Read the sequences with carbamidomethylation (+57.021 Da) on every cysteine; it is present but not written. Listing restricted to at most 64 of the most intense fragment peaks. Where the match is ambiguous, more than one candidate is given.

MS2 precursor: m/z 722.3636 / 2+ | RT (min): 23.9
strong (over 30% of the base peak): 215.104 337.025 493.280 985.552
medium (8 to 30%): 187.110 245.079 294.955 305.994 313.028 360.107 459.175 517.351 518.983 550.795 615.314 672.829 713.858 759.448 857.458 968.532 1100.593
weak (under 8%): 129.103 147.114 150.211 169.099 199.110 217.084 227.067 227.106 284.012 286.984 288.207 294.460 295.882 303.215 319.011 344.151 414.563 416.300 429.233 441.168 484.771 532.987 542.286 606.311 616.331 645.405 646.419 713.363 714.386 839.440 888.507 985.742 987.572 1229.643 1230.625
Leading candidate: VDEDPENQTLRK
Confidence in the match: 0.99
Mods: none | Chemical formula: C59H98N18O24 | Calculated monoisotopic mass: 1442.7001 Da | Error: +8.7 ppm | Explained intensity: 73% | Backbone bonds with an ion: 11 of 11 | Source protein: Kinesin-associated protein 3 (KIFAP3, Q92845) | Taxon: Homo sapiens | Observed mass: 1442.713 Da | Residues whose order the peaks leave open: none
Peak annotations: 129.103 = y1-H2O; 147.114 = y1; 187.110 = a2; 199.110 = PE-CO internal; 215.104 = b2; 217.084 = DE-CO internal; 227.067 = DE-H2O internal; 227.106 = PE internal; 245.079 = DE internal; 303.215 = y2; 344.151 = b3; 360.107 = DED internal; 416.300 = y3; 441.168 = b4-H2O; 459.175 = b4; 484.771 = y8-NH3++; 493.280 = y8++; 517.351 = y4; 542.286 = y9-NH3++; 550.795 = y9++; 606.311 = y10-H2O++; 615.314 = y10++; 645.405 = y5; 672.829 = y11++; 713.363 = p-H2O++; 713.858 = p-NH3++; 759.448 = y6; 888.507 = y7; 968.532 = y8-NH3; 985.552 = y8; 1100.593 = y9

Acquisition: Derived from Homo sapiens. Precursors were fragmented using HCD.